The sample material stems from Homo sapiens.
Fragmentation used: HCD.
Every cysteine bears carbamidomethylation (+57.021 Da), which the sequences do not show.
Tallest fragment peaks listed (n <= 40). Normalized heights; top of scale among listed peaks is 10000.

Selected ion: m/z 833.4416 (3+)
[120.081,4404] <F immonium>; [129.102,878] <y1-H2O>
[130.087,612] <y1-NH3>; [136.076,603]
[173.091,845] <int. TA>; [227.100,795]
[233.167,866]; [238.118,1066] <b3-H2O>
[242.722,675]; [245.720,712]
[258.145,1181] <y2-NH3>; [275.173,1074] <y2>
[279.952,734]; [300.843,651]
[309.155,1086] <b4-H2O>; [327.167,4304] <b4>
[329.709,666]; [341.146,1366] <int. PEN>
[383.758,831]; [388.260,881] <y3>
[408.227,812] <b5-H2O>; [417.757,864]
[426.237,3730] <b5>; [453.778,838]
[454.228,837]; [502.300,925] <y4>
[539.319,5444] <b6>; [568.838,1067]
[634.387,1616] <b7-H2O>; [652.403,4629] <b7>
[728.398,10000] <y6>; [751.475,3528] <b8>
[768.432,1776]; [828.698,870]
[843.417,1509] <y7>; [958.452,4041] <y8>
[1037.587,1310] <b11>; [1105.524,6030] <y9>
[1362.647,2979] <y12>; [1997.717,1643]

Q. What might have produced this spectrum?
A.
* PGTAVLLVTANVGSLFDDPENLQK (99%)

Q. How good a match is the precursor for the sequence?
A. The computed m/z is 833.4427; the error is therefore -1.4 ppm.

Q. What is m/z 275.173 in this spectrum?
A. m/z 275.173 corresponds to y2, i.e. the last 2 residues (QK), charge 1+.